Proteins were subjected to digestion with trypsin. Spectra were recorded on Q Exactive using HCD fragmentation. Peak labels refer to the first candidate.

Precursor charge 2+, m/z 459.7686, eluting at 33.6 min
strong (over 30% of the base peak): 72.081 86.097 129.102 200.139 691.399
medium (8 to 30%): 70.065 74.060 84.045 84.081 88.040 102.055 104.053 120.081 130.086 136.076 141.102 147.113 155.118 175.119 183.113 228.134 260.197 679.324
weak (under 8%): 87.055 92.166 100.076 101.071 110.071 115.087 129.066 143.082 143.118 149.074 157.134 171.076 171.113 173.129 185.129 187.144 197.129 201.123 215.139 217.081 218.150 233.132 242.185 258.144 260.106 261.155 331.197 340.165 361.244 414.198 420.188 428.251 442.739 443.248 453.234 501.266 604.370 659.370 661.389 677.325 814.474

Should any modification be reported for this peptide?
Negative.

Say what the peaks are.
y1 = 147.113, y2 = 260.197, y3 = 361.244, y6 = 604.370, y7 = 691.399, b2 = 228.134, y1-H2O = 129.102, y1-NH3 = 130.086, y2-H2O = 242.185, a1 = 87.055, a2 = 200.139, int IS-CO = 173.129, int IS-H2O = 183.113, int TL-CO = 187.144, int TL-H2O = 197.129, int IS = 201.123, int TL = 215.139, int ISG = 258.144, imm(V) = 72.081, imm(T) = 74.060, imm(K-NH3) = 84.081, imm(L/I) = 86.097

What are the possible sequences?
- NISGSVTLK 99%